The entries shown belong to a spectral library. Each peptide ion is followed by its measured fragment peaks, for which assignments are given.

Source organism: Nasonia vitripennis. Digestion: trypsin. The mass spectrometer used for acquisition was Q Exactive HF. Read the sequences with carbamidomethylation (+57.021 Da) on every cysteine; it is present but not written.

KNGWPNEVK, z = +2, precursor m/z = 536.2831
• 84.045 : 62 <E-H2O immonium>
• 84.081 : 771 <K-NH3 immonium>
• 86.097 : 231
• 101.071 : 54
• 101.108 : 96 <a1>
• 102.055 : 109 <E immonium>
• 110.071 : 160
• 115.086 : 42
• 120.080 : 43
• 129.066 : 114
• 129.102 : 999 <y1-H2O>
• 130.086 : 192 <y1-NH3>
• 133.043 : 79
• 136.076 : 62
• 147.113 : 383 <y1>
• 159.091 : 50 <W immonium>
• 167.055 : 64
• 173.129 : 93
• 175.119 : 198
• 183.113 : 122
• 199.180 : 69
• 200.138 : 69
• 209.092 : 40
• 212.103 : 63
• 226.118 : 150 <b2-NH3>
• 242.150 : 75
• 243.145 : 60 <b2>
• 244.074 : 53
• 246.181 : 223 <y2>
• 260.196 : 43
• 272.069 : 54
• 272.171 : 753 <a3>
• 294.181 : 103
• 299.061 : 314
• 322.186 : 51
• 327.128 : 109
• 341.090 : 63
• 341.144 : 133 <internal-PNE>
• 358.150 : 57 <internal-NGW>
• 359.027 : 45
• 393.223 : 96
• 415.036 : 116
• 440.212 : 87 <internal-PNEV>
• 441.222 : 68
• 469.225 : 67
• 486.245 : 70 <b4>
• 497.212 : 55
• 521.282 : 87
• 527.268 : 47
• 527.770 : 182 <parent-NH3++>
• 586.319 : 436 <y5>
• 598.297 : 105
• 622.332 : 116
• 623.323 : 39
• 625.343 : 83
• 782.361 : 174
• 809.352 : 49 <b7-NH3>
• 826.382 : 159 <b7>
• 829.417 : 171 <y7>
• 847.444 : 48
• 925.451 : 50 <b8>
• 926.439 : 52 <y8-NH3>
• 943.461 : 212 <y8>
• 994.402 : 52
Confidence: 0.99

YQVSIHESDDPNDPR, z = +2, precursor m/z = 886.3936
• 136.075 : 42 <Y immonium>
• 175.118 : 66 <y1>
• 181.097 : 32
• 254.160 : 15 <y2-H2O>
• 255.144 : 23 <y2-NH3>
• 267.109 : 10 <internal-HE>
• 272.171 : 999 <y2>
• 275.102 : 15 <b2-NH3>
• 292.128 : 128 <b2>
• 391.196 : 35 <b3>
• 460.217 : 37 <b4-H2O>
• 469.168 : 12 <internal-HESD>
• 474.271 : 12
• 478.228 : 26 <b4>
• 573.300 : 17 <b5-H2O>
• 584.192 : 39
• 591.232 : 20
• 591.742 : 11
• 598.293 : 213 <y5>
• 691.303 : 12 <y12++>
• 697.278 : 11
• 697.397 : 120
• 700.374 : 18 <a6>
• 713.318 : 37 <y6>
• 728.370 : 46 <b6>
• 740.833 : 17 <y13++>
• 741.341 : 21 <y13++ 13C>
• 765.386 : 68
• 784.303 : 14
• 857.415 : 47 <b7>
• 877.397 : 11 <parent-H2O++>
• 877.896 : 16 <parent-H2O++ 13C>
• 883.379 : 13
• 910.315 : 64
• 915.375 : 37 <y8>
• 1023.403 : 12
• 1044.417 : 42 <y9>
• 1059.470 : 28 <b9>
• 1075.458 : 108
• 1110.431 : 25
• 1111.421 : 14
• 1174.498 : 131 <b10>
• 1181.478 : 83 <y10>
• 1209.496 : 25
• 1294.563 : 18 <y11>
• 1381.595 : 30 <y12>
• 1480.661 : 17 <y13>
• 1482.629 : 17
• 1483.614 : 21
• 1500.622 : 199 <b13>
Confidence: 0.99